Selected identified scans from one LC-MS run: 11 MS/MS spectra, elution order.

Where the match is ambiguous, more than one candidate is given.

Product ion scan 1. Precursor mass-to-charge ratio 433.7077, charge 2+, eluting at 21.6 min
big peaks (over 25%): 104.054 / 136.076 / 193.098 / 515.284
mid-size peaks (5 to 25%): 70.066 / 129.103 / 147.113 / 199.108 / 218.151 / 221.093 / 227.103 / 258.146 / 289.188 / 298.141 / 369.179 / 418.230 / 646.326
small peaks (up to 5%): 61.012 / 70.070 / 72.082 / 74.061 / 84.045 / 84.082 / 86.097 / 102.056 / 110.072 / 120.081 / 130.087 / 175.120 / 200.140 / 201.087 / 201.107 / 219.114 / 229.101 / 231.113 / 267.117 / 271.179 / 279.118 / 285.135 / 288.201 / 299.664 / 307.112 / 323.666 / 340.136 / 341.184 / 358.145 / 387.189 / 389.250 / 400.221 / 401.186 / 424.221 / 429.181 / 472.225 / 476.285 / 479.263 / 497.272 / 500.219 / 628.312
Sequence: GYMPEAAK
Estimated probability: 99%
Runners-up: n/a
Interpreted peaks:
mz,ion
70.066,immonium P
84.045,immonium E-H2O
84.082,immonium K-NH3
102.056,immonium E
104.054,immonium M
129.103,y1-H2O+
130.087,y1-NH3+
136.076,immonium Y
147.113,y1+
193.098,a2+
199.108,int(PE-CO)
200.140,y2-H2O+
201.087,int(EA)
201.107,y4-NH3++
218.151,y2+
221.093,b2+
227.103,int(PE)
229.101,int(MP)
258.146,y5++
271.179,y3-H2O+
289.188,y3+
298.141,int(PEA)
323.666,y6++
340.136,int(MPE-H2O)
358.145,int(MPE)
369.179,int(PEAA)
400.221,y4-H2O+
418.230,y4+
429.181,int(MPEA)
497.272,y5-H2O+
515.284,y5+
628.312,y6-H2O+
646.326,y6+

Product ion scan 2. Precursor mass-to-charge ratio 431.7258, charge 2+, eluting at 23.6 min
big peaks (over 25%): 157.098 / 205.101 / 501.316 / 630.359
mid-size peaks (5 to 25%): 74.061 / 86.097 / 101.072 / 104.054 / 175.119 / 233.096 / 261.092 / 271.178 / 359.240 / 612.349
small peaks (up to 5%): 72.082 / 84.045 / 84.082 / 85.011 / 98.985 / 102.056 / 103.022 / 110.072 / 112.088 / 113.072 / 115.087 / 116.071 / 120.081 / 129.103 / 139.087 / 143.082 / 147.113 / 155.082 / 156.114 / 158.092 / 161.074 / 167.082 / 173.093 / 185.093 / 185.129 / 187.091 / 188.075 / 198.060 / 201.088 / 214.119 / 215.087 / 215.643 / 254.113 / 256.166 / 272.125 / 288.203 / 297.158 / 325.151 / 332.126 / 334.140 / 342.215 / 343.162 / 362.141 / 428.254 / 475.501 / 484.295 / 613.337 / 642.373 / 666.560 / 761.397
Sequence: TMEAAALR
Estimated probability: 99%
Runners-up: n/a
Interpreted peaks:
mz,ion
74.061,a1+
84.045,immonium E-H2O
86.097,immonium L/I
102.056,immonium E
104.054,immonium M
112.088,immonium R-NH3
115.087,int(AA-CO)
143.082,int(AA)
158.092,y1-NH3+
173.093,int(EA-CO)
175.119,y1+
185.129,int(AL)
201.088,int(EA)
205.101,a2+
214.119,int(AAA)
215.087,b2-H2O+
215.643,y4++
233.096,b2+
254.113,int(EAA-H2O)
256.166,int(AAL)
261.092,int(ME)
271.178,y2-NH3+
272.125,int(EAA)
288.203,y2+
332.126,int(MEA)
334.140,a3+
342.215,y3-NH3+
343.162,int(EAAA)
359.240,y3+
362.141,b3+
484.295,y5-NH3+
501.316,y5+
612.349,y6-H2O+
613.337,y6-NH3+
630.359,y6+
761.397,y7+

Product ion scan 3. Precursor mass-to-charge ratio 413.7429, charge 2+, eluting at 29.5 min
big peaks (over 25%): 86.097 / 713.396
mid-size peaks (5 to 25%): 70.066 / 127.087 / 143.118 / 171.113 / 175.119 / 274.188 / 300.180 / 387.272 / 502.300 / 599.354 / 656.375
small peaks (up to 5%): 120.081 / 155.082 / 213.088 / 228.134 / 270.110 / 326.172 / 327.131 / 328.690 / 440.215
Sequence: LGGPDLVR
Estimated probability: 99%
Runners-up: n/a
Interpreted peaks:
mz,ion
70.066,immonium P
86.097,immonium L/I
127.087,int(GP-CO)
143.118,a2+
155.082,int(GP)
171.113,b2+
175.119,y1+
213.088,int(PD)
228.134,b3+
270.110,int(GPD)
274.188,y2+
300.180,y5++
326.172,int(PDL)
327.131,int(GGPD)
328.690,y6++
387.272,y3+
440.215,b5+
502.300,y4+
599.354,y5+
656.375,y6+
713.396,y7+

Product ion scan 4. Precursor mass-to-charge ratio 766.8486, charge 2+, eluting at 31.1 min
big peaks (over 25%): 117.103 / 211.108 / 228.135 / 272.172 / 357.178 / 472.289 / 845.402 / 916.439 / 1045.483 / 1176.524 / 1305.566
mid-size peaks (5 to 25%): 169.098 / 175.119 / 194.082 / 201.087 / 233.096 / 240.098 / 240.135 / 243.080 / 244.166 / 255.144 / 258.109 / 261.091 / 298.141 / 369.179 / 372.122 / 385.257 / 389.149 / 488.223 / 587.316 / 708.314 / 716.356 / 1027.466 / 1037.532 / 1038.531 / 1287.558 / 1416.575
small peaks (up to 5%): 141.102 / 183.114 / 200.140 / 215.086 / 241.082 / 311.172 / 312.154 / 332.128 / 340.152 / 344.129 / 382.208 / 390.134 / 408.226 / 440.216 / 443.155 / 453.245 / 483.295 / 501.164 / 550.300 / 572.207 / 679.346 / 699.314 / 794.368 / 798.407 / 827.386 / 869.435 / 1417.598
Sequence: VQEMEAEEDSLPR
Estimated probability: 99%
Runners-up: n/a
Interpreted peaks:
mz,ion
175.119,y1+
200.140,a2+
211.108,b2-NH3+
228.135,b2+
233.096,int(EM-CO)
240.098,int(QE-H2O)
243.080,int(EM-H2O)
255.144,y2-NH3+
258.109,int(QE)
261.091,int(EM)
272.172,y2+
332.128,int(MEA)
340.152,b3-NH3+
357.178,b3+
372.122,int(EME-H2O)
385.257,y3+
389.149,int(QEM)
390.134,int(EME)
472.289,y4+
488.223,b4+
587.316,y5+
708.314,y12-H2O++
716.356,y6+
827.386,y7-H2O+
845.402,y7+
916.439,y8+
1027.466,y9-H2O+
1045.483,y9+
1176.524,y10+
1287.558,y11-H2O+
1305.566,y11+
Likely also present: EAAPAPAAAAAPAEAPAADEAPAAPK (3+), giving b2+ 201.087, y2+ 244.166, b4+ 369.179, b5+ 440.216, y5+ 483.295, b8+ 679.346, y8+ 798.407, y9+ 869.435, y11+ 1037.532

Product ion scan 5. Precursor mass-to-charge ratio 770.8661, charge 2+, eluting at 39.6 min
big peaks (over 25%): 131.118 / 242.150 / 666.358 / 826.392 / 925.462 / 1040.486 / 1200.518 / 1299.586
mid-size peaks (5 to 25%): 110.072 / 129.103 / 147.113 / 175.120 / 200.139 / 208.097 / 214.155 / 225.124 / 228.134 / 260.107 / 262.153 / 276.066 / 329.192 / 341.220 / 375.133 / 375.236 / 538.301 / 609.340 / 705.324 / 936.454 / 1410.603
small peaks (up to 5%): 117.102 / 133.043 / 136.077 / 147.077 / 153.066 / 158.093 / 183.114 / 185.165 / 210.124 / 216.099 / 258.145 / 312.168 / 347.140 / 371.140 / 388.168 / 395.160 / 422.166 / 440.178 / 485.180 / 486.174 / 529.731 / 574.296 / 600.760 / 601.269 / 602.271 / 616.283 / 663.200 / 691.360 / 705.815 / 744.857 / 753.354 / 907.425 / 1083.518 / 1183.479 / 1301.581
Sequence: LQVC(cam)DVC(cam)GAYLSR
Estimated probability: 99%
Runners-up: n/a
Interpreted peaks:
mz,ion
133.043,immonium C(cam)
136.077,immonium Y
158.093,y1-NH3+
175.120,y1+
200.139,int(QV-CO)
214.155,a2+
225.124,b2-NH3+
228.134,int(QV)
242.150,b2+
260.107,int(VC(cam))
262.153,y2+
276.066,int(C(cam)D)
341.220,b3+
375.133,int(VC(cam)D)
375.236,y3+
388.168,int(QVC(cam))
538.301,y4+
600.760,y10++
609.340,y5+
616.283,b5+
666.358,y6+
705.324,y12-H2O++
705.815,y12-NH3++
826.392,y7+
925.462,y8+
1040.486,y9+
1200.518,y10+
1299.586,y11+

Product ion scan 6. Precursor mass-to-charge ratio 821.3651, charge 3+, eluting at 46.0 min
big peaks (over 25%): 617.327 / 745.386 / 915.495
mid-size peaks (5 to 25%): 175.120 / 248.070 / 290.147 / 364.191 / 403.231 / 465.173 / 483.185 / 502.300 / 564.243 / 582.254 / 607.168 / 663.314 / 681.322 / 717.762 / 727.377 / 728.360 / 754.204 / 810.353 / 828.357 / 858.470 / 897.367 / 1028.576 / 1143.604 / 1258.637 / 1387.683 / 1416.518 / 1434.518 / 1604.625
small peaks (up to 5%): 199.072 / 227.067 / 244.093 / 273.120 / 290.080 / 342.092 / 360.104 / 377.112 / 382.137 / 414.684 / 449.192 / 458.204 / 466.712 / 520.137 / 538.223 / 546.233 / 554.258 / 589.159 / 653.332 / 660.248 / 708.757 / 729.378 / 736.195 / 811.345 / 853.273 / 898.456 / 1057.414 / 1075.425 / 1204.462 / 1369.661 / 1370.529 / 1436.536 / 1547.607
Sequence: EDHTVVM(ox)SC(cam)EDDLGIQDVIDR
Estimated probability: 99%
Runners-up: n/a
Interpreted peaks:
mz,ion
175.120,y1+
227.067,b2-H2O+
244.093,int(QD)
248.070,int(SC(cam))
273.120,y2-NH3+
290.080,int(C(cam)E)
290.147,y2+
342.092,int(EDD-H2O)
360.104,int(EDD)
364.191,y6-H2O++
377.112,int(SC(cam)E)
382.137,b3+
403.231,y3+
414.684,b7++
449.192,b8-H2O++
458.204,b8++
465.173,b4-H2O+
483.185,b4+
502.300,y4+
520.137,int(C(cam)EDD)
554.258,a5+
564.243,b5-H2O+
582.254,b5+
617.327,y5+
653.332,a6+
660.248,b11++
663.314,b6-H2O+
681.322,b6+
708.757,b12-H2O++
717.762,b12++
727.377,y6-H2O+
728.360,y6-NH3+
745.386,y6+
810.353,b7-H2O+
828.357,b7+
858.470,y7+
915.495,y8+
1028.576,y9+
1057.414,b9-H2O+
1075.425,b9+
1143.604,y10+
1204.462,b10+
1258.637,y11+
1369.661,y12-H2O+
1370.529,b12-CH4SO+
1387.683,y12+
1416.518,b12-H2O+
1434.518,b12+
1547.607,b13+
1604.625,b14+

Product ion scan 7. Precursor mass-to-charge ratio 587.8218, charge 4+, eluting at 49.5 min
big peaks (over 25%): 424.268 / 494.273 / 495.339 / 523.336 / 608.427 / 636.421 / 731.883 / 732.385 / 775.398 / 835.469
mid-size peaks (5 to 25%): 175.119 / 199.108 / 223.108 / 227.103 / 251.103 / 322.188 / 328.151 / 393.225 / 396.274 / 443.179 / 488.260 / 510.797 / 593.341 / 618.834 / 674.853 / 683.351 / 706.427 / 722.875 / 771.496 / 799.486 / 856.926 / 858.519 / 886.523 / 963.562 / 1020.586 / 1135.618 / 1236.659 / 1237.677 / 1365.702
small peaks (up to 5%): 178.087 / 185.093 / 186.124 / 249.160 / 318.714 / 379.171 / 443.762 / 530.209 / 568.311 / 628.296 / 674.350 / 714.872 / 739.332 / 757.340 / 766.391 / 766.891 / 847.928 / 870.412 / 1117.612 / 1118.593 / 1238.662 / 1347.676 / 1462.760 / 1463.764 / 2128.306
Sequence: RGPLVIYSPETDGKELVTAFR
Estimated probability: 99%
Runners-up: n/a
Interpreted peaks:
mz,ion
175.119,y1+
185.093,int(SP)
186.124,int(GK)
199.108,int(PE-CO)
223.108,int(YS-CO)
227.103,int(PE)
251.103,int(YS)
318.714,b6++
322.188,y2+
328.151,int(PET)
393.225,y3+
396.274,a4+
424.268,b4+
443.179,int(PETD)
443.762,b8++
488.260,y13+++
494.273,y4+
495.339,a5+
510.797,y9++
523.336,b5+
568.311,y10++
593.341,y5+
608.427,a6+
618.834,y11++
628.296,int(PETDGK)
636.421,b6+
674.350,y12-H2O++
683.351,y12++
706.427,y6+
722.875,y13-H2O++
731.883,y13++
732.385,y13++ 13C
766.391,y14-H2O++
766.891,y14-NH3++
775.398,y14++
799.486,b7+
835.469,y7+
847.928,y15-H2O++
856.926,y15++
858.519,a8+
886.523,b8+
963.562,y8+
1020.586,y9+
1117.612,y10-H2O+
1118.593,y10-NH3+
1135.618,y10+
1236.659,y11+
1365.702,y12+
1462.760,y13+
1463.764,y13+ 13C

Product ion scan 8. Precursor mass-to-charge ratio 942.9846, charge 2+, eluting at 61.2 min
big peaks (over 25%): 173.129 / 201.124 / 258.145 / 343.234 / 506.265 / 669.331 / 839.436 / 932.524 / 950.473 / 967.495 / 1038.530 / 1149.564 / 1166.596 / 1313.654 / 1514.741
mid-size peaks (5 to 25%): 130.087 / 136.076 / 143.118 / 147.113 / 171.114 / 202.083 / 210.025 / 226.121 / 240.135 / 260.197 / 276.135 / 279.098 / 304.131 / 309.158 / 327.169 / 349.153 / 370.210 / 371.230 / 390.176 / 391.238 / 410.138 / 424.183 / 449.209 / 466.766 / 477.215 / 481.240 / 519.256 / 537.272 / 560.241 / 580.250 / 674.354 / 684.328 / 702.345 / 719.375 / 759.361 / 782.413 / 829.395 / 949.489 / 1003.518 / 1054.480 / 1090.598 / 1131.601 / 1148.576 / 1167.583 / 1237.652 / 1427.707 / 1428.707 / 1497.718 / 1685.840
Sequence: SIGISNFQAQGIYDMLK
Estimated probability: 99%
Runners-up: n/a
Interpreted peaks:
mz,ion
130.087,y1-NH3+
136.076,immonium Y
143.118,int(IG-CO)
147.113,y1+
171.114,int(IG)
173.129,a2+
201.124,b2+
202.083,int(SN)
240.135,b3-H2O+
258.145,b3+
260.197,y2+
276.135,int(FQ)
279.098,int(YD)
343.234,a4+
349.153,int(SNF)
370.210,int(AQGI)
371.230,b4+
390.176,int(NFQ)
391.238,y3+
410.138,int(YDM)
506.265,y4+
669.331,y5+
702.345,b7-NH3+
719.375,b7+
782.413,y6+
839.436,y7+
949.489,y8-H2O+
950.473,y8-NH3+
967.495,y8+
1038.530,y9+
1148.576,y10-H2O+
1149.564,y10-NH3+
1166.596,y10+
1313.654,y11+
1427.707,y12+
1428.707,y12+ 13C
1497.718,y13-NH3+
1514.741,y13+

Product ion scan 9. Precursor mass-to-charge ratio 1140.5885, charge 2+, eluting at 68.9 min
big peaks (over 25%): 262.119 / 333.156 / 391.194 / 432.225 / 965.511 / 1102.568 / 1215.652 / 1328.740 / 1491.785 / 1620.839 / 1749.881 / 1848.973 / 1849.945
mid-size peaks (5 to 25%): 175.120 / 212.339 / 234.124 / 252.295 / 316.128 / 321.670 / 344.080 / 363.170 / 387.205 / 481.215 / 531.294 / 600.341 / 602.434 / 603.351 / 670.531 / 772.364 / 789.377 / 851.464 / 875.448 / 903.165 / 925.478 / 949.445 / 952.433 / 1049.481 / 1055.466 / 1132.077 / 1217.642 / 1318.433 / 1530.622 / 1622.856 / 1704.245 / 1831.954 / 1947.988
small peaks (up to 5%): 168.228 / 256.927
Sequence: NFAVVEEYLLHNTFLVSER
Estimated probability: 99%
Runners-up: n/a
Interpreted peaks:
mz,ion
175.120,y1+
234.124,a2+
262.119,b2+
316.128,b3-NH3+
333.156,b3+
363.170,int(NTF)
391.194,y3+
432.225,b4+
531.294,b5+
603.351,y5+
789.377,b7+
851.464,y7+
875.448,y14++
952.433,b8+
965.511,y8+
1102.568,y9+
1132.077,precursor-NH3++
1215.652,y10+
1328.740,y11+
1491.785,y12+
1620.839,y13+
1749.881,y14+
1848.973,y15+

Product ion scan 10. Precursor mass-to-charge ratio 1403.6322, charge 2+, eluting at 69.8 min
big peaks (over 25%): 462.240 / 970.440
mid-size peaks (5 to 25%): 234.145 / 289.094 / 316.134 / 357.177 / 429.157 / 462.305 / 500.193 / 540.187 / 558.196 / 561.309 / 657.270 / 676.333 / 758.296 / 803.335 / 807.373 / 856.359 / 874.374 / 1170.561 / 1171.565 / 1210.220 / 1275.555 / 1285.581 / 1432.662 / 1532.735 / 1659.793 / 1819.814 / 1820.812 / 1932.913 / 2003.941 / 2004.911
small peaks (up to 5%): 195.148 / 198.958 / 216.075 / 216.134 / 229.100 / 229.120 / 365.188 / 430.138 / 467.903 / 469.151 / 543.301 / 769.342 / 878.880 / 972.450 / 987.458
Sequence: VEQC(cam)GTGAALC(cam)QVFDSIYMDVPMSK
Estimated probability: 99%
Runners-up: n/a
Interpreted peaks:
mz,ion
216.134,y2-H2O+
229.100,int(PM)
229.120,b2+
234.145,y2+
316.134,int(PMS)
357.177,b3+
365.188,y3+
462.240,y4+
543.301,y5-H2O+
561.309,y5+
657.270,b6-H2O+
676.333,y6+
803.335,b8+
807.373,y7+
856.359,b9-H2O+
874.374,b9+
970.440,y8+
987.458,b10+
1170.561,y10+
1275.555,b12+
1285.581,y11+
1432.662,y12+
1659.793,y14+
1819.814,y15+
1820.812,y15+ 13C
1932.913,y16+
2003.941,y17+

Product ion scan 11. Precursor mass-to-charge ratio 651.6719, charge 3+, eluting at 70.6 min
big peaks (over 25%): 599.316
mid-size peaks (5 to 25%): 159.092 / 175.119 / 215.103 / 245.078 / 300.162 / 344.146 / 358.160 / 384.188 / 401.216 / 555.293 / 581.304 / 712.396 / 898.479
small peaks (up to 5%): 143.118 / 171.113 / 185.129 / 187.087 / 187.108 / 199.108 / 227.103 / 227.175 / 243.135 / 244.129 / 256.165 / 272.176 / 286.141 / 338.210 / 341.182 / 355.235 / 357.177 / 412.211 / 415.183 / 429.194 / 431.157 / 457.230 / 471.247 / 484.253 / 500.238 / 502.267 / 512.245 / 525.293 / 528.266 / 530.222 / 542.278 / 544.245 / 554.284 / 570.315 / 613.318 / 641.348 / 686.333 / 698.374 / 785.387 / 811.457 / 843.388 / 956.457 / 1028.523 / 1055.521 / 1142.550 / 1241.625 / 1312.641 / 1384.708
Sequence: VDELLAAVDEWIPTPER
Estimated probability: 99%
Runners-up: n/a
Interpreted peaks:
mz,ion
143.118,int(AV-CO)
159.092,immonium W
171.113,int(AV)
175.119,y1+
185.129,int(LA)
187.108,a2+
199.108,int(PT)
215.103,b2+
227.103,int(PE)
227.175,int(LL)
243.135,int(EL)
245.078,int(DE)
256.165,int(LAA)
286.141,int(AVD)
300.162,y5++
344.146,b3+
355.235,int(LAAV)
357.177,int(AAVD)
358.160,int(DEL)
384.188,y3-NH3+
401.216,y3+
415.183,int(AVDE)
431.157,int(DEW)
457.230,b4+
471.247,int(DELL)
484.253,y4-H2O+
502.267,y4+
530.222,int(VDEW)
544.245,int(DEWI)
570.315,b5+
581.304,y5-H2O+
599.316,y5+
641.348,b6+
712.396,b7+
811.457,b8+
898.479,y7+
1055.521,b10+
1142.550,y9+

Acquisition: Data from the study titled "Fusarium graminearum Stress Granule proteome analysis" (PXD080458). Organism(s): Fusarium graminearum. The study characterises heat shock-induced stress granule-like structures in the wheat pathogen Fusarium graminearum, using purification followed by RNA-seq and proteomics. Proteins in the stress granule-enriched fraction were compared with whole-cell lysate under heat shock to find putative stress granule components, such as the mRNA export factor FgYra1. Sample conditions: extract: stress granule-enriched fraction. Protein digestion was performed with trypsin. Instrument | Q Exactive.